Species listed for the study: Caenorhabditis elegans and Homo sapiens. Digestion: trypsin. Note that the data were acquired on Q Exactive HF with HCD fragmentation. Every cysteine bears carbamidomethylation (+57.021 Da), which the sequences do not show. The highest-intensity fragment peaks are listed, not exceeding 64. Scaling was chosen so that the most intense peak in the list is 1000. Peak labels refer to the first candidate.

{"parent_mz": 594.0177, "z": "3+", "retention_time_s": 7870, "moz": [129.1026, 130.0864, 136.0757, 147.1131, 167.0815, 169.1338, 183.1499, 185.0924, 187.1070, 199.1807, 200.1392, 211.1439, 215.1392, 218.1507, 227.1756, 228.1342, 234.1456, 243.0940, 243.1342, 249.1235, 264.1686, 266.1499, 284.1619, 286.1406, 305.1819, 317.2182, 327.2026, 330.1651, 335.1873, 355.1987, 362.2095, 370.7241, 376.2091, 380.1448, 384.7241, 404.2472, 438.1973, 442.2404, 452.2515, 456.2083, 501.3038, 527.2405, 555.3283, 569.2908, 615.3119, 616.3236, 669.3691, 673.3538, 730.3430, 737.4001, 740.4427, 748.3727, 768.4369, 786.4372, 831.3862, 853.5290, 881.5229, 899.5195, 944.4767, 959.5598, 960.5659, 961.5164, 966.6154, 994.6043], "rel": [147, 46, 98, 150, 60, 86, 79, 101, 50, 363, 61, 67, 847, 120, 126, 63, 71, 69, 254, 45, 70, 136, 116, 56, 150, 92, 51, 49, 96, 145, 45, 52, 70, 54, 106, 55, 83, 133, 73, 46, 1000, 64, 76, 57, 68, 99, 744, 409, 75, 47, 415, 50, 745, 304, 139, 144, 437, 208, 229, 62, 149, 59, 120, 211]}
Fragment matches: 129.10 [y1-18], 130.09 [y1-17], 147.11 [y1], 167.08 [internal PS-18], 185.09 [internal PS], 187.11 [internal SV], 199.18 [internal LL-28], 200.14 [y2-18], 218.15 [y2], 227.18 [internal LL], 228.13 [internal IN], 266.15 [internal PSV-18], 284.16 [internal PSV], 286.14 [internal GDI], 317.22 [y3], 327.20 [internal INV], 335.19 [b6^2], 355.20 [internal PSVA], 376.21 [b7-17^2], 384.72 [b7^2], 404.25 [y4], 442.24 [b4], 501.30 [y5], 555.33 [b5], 616.32 [y6], 669.37 [b6], 673.35 [y7], 740.44 [a7], 768.44 [b7], 786.44 [y8], 853.53 [a8], 881.52 [b8], 899.52 [y9], 966.62 [a9], 994.60 [b9]
Proposed peptide: LRGDINVLLIGDPSVAK (99%)
Modified residues: none
Formula: C79H138N22O24
Precursor error: +3.3 ppm
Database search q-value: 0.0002
Species: Caenorhabditis elegans
Measured neutral mass: 1779.031 Da